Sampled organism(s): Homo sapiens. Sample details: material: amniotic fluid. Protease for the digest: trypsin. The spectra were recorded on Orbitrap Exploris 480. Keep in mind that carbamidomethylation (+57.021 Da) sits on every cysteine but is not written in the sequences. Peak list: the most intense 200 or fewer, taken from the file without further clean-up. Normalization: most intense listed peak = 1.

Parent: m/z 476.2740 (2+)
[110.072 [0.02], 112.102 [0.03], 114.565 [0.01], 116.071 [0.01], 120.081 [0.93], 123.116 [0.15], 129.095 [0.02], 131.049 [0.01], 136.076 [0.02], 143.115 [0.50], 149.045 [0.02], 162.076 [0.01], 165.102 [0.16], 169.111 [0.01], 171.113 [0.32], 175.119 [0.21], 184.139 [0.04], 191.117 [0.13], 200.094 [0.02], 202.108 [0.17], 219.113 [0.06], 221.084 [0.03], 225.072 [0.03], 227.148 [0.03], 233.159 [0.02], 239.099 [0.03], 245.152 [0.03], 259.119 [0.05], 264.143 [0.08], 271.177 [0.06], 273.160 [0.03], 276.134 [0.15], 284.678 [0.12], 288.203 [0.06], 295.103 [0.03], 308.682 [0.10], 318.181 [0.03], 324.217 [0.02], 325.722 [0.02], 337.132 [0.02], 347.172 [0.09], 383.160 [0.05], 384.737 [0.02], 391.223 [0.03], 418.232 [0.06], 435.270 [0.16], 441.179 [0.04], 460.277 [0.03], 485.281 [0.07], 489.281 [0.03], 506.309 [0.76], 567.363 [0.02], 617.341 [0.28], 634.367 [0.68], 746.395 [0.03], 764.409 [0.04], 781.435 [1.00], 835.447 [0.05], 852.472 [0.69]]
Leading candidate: VAFQAFLR
Chance of being right: 99%
Not ruled out: nothing close
Theoretical neutral mass: 950.5338 Da
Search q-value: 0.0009
Protein's organism: Homo sapiens
Measured neutral mass: 950.533 Da
Peaks accounted for: 120.081 = imm F | 171.113 = b(2) | 175.119 = y(1) | 191.117 = AF-28 internal | 219.113 = AF internal | 271.177 = y(2)-17 | 276.134 = FQ internal | 288.203 = y(2) | 318.181 = b(3) | 347.172 = AFQ internal | 391.223 = y(6)^2+ | 435.270 = y(3) | 489.281 = y(4)-17 | 506.309 = y(4) | 617.341 = y(5)-17 | 634.367 = y(5) | 764.409 = y(6)-17 | 781.435 = y(6) | 835.447 = y(7)-17 | 852.472 = y(7)